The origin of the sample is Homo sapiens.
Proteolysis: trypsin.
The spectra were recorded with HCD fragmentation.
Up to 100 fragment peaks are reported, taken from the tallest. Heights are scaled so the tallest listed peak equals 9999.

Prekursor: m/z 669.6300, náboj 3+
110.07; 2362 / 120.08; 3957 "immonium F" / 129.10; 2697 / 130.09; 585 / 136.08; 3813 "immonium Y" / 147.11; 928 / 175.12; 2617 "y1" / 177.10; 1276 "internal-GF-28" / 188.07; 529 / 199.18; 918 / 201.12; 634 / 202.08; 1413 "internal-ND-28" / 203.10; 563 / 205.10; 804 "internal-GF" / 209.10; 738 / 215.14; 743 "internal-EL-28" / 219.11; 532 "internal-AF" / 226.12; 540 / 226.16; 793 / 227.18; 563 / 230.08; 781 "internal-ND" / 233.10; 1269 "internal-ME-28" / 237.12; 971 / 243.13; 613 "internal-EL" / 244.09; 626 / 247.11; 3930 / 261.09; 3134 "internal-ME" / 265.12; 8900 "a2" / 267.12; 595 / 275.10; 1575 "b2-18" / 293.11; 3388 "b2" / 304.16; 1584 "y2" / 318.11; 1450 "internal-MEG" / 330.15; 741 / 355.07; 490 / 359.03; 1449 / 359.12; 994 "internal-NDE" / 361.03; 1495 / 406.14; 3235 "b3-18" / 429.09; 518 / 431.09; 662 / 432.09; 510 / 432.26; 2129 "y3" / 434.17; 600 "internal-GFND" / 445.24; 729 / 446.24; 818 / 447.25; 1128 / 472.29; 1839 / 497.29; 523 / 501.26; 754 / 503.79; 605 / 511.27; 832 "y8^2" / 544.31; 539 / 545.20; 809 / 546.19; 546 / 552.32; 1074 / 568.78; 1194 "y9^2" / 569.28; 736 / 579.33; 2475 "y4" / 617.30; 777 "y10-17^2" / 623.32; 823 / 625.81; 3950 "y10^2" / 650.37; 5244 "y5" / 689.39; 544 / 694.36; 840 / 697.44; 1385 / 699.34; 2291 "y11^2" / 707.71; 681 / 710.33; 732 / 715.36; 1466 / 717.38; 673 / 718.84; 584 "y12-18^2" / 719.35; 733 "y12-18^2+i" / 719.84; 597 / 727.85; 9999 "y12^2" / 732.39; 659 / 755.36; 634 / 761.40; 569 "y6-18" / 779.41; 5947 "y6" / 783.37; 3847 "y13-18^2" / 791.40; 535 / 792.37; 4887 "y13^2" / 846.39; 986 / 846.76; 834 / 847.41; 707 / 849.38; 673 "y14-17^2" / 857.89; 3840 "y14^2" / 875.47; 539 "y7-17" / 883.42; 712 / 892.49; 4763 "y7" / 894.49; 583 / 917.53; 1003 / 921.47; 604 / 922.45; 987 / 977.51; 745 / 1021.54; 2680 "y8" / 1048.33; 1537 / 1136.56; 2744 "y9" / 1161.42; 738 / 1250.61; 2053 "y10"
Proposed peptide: Q(+0.98)YMEGFNDELEAFKER
Estimated probability: 99%
Mods: deamidation on Q1 | Observed mass: 2005.868 Da